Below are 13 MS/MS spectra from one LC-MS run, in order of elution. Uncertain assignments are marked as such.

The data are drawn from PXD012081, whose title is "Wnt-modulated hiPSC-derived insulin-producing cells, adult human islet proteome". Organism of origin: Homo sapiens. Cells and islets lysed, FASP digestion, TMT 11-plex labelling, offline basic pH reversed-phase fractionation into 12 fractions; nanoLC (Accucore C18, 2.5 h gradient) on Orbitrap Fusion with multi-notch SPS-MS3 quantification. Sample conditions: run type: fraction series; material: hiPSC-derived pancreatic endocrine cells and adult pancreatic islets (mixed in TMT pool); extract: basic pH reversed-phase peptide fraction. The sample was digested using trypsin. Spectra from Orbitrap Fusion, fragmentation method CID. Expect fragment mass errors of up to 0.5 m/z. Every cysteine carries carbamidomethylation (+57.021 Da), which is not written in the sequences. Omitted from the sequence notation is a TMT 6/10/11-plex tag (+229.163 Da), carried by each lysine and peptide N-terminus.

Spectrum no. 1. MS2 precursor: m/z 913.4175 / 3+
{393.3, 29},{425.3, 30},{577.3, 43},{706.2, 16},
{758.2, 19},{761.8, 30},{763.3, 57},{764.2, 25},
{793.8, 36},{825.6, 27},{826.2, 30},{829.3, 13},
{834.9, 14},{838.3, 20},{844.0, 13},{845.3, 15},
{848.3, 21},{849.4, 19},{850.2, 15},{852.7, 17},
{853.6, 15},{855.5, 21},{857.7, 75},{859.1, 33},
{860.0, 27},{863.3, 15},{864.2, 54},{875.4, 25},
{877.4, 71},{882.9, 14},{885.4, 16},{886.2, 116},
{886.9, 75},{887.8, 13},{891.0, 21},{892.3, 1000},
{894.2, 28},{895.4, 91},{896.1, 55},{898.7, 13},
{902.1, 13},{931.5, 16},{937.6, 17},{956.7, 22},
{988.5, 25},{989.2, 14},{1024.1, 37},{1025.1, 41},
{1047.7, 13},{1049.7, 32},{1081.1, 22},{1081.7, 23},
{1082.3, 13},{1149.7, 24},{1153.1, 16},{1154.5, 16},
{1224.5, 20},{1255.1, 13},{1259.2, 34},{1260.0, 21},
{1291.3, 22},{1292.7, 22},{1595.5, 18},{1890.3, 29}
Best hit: M(+15.99)KDCSNGCSAECTGEGGSK, 90%
What each peak is:
mz,ion
763.3,y6
864.2,y7
1224.5,y10
425.3,b3^2
857.7,b11^2
988.5,b13^2
1081.7,b15^2
764.2,y6 M+1

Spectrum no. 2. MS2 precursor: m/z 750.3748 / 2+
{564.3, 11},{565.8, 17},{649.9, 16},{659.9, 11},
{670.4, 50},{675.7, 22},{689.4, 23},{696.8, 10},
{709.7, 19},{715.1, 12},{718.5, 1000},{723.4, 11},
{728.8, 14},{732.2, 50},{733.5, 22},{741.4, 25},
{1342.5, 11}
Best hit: AMQECM(+15.99)QK, 55%
What each peak is:
mz,ion
689.4,b4
741.4,prec-H2O^2

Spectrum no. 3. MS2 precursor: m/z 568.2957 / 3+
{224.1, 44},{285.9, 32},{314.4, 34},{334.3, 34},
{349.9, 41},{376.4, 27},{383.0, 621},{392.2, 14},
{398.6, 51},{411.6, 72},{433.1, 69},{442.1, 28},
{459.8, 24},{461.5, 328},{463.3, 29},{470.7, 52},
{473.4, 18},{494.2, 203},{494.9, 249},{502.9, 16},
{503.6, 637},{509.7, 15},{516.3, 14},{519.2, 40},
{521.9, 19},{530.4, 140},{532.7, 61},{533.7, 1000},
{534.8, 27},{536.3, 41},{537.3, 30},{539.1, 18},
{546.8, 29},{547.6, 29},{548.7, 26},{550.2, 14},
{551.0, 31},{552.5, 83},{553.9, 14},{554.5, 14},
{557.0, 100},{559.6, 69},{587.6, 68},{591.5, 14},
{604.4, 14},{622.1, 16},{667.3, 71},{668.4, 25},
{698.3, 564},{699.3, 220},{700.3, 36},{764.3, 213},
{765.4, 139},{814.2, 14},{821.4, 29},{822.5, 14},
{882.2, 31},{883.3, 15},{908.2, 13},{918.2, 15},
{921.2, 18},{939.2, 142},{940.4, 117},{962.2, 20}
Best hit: GDGAPAPSGPPPPGSGR, 99%
What each peak is:
mz,ion
667.3,y7
764.3,y8
383.0,y8^2
821.4,y9
503.6,y11^2
698.3,b6
939.2,b9
494.2,y11-H2O^2
461.5,b9-H2O^2
668.4,y7 M+1
699.3,b6 M+1
822.5,y9 M+1

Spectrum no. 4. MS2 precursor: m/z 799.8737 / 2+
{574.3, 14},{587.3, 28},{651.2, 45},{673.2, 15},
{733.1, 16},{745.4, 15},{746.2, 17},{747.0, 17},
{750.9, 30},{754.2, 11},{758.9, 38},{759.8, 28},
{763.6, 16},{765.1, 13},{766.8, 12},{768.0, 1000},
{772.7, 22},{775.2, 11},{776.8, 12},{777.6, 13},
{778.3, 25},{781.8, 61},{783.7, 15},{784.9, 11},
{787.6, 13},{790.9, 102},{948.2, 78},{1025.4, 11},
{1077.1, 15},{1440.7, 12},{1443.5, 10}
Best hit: NTEVCDELM(+15.99)SR, 90%
What each peak is:
mz,ion
651.2,y5
948.2,b6
790.9,prec-H2O^2

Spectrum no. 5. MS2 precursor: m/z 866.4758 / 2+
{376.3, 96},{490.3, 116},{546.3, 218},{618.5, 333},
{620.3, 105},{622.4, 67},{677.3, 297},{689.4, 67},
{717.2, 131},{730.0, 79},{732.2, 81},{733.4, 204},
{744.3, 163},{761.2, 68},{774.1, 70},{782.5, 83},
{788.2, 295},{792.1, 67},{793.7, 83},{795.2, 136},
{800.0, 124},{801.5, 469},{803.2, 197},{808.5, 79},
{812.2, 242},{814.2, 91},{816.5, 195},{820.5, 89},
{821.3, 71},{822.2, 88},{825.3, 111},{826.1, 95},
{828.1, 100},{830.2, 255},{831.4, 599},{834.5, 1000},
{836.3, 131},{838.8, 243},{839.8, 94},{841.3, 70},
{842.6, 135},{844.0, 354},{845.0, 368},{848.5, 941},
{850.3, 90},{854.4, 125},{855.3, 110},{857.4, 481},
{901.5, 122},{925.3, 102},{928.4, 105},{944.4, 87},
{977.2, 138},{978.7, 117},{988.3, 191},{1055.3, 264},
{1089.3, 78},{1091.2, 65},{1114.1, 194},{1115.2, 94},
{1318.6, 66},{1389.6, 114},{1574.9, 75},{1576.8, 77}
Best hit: LAQTTPVDSALGSSR, 75%
What each peak is:
mz,ion
677.3,y7
792.1,y8
988.3,y10
1089.3,y11
1318.6,y13
1389.6,y14
744.3,b5
841.3,b6
1055.3,b8
774.1,y8-H2O
857.4,prec-H2O^2

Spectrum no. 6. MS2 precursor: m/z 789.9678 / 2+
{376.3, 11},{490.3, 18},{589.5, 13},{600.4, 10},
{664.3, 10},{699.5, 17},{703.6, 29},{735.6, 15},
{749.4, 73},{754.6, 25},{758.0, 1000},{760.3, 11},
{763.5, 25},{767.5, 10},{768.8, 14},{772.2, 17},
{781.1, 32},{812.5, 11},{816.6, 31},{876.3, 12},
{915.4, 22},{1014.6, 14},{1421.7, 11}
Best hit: TSM(+15.99)VVLNVNK, 90%
What each peak is:
mz,ion
376.3,y1
490.3,y2
589.5,y3
703.6,y4
816.6,y5
915.4,y6
763.5,b5
781.1,prec-H2O^2

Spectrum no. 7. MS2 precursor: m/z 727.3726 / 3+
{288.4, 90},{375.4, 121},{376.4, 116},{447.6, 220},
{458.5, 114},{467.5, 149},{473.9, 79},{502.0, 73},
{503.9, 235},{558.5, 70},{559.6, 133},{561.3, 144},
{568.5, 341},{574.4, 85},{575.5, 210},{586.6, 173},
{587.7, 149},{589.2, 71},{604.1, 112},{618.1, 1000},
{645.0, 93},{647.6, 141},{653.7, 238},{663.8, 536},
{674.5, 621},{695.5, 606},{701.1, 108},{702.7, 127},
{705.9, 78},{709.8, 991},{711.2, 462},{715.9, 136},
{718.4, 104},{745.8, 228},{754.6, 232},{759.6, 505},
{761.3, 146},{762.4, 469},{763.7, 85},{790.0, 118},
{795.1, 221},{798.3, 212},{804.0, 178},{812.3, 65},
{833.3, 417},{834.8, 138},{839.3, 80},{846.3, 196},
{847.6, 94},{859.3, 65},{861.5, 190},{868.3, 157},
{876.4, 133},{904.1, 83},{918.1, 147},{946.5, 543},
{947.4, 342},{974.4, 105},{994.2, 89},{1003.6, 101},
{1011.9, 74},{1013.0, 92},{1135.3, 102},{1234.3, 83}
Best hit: GNM(+15.99)VAQSSDVIAVCQSLR, 99%
What each peak is:
mz,ion
375.4,y3
762.4,y6
833.3,y7
946.5,y8
473.9,y8^2
718.4,b5
846.3,b6
568.5,b9^2
618.1,b10^2
674.5,b11^2
709.8,b12^2
759.6,b13^2
839.3,b14^2
1003.6,b17^2 or b8-NH3

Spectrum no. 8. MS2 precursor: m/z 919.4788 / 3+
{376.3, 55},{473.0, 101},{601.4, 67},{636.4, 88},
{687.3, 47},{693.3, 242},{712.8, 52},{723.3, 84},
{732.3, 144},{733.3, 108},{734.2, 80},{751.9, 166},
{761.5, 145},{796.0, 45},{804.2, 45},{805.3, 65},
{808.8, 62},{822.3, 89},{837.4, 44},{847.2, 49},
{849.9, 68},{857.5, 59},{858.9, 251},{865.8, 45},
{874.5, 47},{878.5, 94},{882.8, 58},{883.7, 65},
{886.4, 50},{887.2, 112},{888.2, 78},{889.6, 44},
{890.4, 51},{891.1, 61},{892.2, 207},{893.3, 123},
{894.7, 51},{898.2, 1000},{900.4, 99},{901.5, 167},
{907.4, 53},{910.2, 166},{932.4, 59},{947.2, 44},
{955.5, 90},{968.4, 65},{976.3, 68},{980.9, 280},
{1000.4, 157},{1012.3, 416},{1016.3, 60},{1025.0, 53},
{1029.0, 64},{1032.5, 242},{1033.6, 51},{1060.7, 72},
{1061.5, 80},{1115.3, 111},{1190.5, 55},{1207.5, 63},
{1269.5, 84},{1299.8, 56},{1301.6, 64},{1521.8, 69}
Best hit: LSVSGRDENSVELTM(+15.99)AEGPYK, 99%
What each peak is:
mz,ion
376.3,y1
636.4,y3
693.3,y4
822.3,y5
1207.5,y20^2
473.0,b7^2
687.3,b11^2
751.9,b12^2
858.9,b14^2
932.4,b15^2
1032.5,b17^2
898.2,y14-H2O^2
955.5,y15-H2O^2
849.9,b14-H2O^2

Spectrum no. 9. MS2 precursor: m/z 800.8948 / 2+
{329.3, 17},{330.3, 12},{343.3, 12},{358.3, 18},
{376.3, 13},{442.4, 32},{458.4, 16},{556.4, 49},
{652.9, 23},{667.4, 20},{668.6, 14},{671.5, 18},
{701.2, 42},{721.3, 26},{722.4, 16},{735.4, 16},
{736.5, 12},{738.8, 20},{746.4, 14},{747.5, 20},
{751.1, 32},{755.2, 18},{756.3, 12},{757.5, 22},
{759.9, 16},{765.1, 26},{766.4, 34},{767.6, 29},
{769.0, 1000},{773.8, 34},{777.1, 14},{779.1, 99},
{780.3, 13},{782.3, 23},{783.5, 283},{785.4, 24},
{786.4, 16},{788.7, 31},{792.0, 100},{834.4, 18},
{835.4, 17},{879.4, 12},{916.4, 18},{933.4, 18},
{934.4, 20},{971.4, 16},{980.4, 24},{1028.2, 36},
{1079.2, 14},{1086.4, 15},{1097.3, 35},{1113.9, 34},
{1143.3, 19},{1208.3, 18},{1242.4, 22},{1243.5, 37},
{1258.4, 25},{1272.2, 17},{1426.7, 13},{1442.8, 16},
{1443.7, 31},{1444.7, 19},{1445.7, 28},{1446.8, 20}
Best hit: VVCGM(+15.99)FGFPGER, 90%
What each peak is:
mz,ion
792.0,prec-H2O^2

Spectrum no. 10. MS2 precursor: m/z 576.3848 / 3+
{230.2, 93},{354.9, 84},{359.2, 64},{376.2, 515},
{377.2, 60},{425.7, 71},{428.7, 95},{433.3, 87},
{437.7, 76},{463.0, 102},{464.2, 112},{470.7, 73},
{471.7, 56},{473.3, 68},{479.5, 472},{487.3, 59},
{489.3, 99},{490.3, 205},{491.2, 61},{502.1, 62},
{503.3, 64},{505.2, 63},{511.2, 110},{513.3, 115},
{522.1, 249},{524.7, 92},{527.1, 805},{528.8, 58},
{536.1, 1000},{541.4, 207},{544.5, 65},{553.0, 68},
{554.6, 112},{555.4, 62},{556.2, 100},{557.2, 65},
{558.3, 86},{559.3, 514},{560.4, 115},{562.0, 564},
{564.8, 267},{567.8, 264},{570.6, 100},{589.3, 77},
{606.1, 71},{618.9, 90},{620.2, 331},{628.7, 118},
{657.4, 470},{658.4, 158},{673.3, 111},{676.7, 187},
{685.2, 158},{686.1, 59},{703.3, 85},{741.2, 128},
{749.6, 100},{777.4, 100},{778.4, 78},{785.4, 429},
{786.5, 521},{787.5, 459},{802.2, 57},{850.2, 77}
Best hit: ELQKLPALK, 99%
What each peak is:
mz,ion
376.2,y1
489.3,y2
657.4,y4
564.8,y6^2
628.7,y7^2
685.2,y8^2
479.5,b4^2
536.1,b5^2
620.2,b7^2
676.7,b8^2
570.6,prec-H2O^3
377.2,y1 M+1
658.4,y4 M+1

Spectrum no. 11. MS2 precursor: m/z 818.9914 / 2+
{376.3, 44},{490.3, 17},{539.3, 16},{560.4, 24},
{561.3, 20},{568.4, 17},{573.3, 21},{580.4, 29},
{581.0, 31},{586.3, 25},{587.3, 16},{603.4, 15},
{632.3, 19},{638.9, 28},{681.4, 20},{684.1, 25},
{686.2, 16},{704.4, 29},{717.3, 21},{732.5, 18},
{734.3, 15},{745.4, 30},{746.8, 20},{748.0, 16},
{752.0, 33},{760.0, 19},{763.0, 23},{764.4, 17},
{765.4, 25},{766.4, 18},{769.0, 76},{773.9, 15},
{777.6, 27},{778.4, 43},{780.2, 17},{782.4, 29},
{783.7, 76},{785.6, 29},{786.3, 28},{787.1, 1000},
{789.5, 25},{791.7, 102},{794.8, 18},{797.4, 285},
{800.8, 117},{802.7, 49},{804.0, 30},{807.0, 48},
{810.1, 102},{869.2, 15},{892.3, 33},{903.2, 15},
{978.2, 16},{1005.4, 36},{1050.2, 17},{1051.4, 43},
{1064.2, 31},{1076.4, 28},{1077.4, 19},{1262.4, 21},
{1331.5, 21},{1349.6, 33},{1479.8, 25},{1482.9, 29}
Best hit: AM(+15.99)LALTSTLNK, 90%
What each peak is:
mz,ion
376.3,y1
490.3,y2
603.4,y3
704.4,y4
791.7,y5
745.4,b5
810.1,prec-H2O^2

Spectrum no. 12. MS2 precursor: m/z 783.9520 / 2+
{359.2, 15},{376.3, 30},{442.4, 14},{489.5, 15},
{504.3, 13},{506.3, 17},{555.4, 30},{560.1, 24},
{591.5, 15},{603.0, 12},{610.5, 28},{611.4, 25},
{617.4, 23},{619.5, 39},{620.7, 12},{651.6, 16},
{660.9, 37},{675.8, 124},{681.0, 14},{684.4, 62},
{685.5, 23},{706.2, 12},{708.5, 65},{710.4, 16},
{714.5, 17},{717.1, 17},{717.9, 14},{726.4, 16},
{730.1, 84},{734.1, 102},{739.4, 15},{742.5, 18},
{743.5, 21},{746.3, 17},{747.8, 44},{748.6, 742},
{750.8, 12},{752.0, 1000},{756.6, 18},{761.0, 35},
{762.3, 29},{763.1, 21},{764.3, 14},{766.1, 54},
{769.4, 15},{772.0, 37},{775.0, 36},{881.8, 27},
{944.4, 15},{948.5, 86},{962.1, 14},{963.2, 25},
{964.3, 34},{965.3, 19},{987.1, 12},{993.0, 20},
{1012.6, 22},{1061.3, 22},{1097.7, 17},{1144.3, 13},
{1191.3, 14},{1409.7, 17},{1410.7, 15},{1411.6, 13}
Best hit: EM(+15.99)LPSFLQK, 90%
What each peak is:
mz,ion
376.3,y1
617.4,y3
948.5,y6
619.5,b3
775.0,prec-H2O^2
620.7,b3 M+1

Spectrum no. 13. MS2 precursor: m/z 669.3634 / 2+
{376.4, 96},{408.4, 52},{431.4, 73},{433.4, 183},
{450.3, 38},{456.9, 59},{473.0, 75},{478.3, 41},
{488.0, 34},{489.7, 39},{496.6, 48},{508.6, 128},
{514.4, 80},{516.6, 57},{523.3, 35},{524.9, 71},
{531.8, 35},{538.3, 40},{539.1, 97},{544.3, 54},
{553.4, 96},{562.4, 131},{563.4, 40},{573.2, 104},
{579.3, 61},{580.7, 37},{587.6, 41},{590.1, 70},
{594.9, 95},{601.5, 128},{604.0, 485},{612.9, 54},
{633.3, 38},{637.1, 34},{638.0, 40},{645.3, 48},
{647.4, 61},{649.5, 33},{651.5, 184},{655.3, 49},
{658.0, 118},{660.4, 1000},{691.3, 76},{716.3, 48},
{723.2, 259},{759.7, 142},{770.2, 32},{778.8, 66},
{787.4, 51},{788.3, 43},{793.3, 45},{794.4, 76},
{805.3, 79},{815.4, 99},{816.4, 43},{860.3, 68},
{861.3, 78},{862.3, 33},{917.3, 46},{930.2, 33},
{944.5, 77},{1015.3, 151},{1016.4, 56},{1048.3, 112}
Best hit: LTSEVTGMGTL, 99%
What each peak is:
mz,ion
478.3,y5
579.3,y6
759.7,b5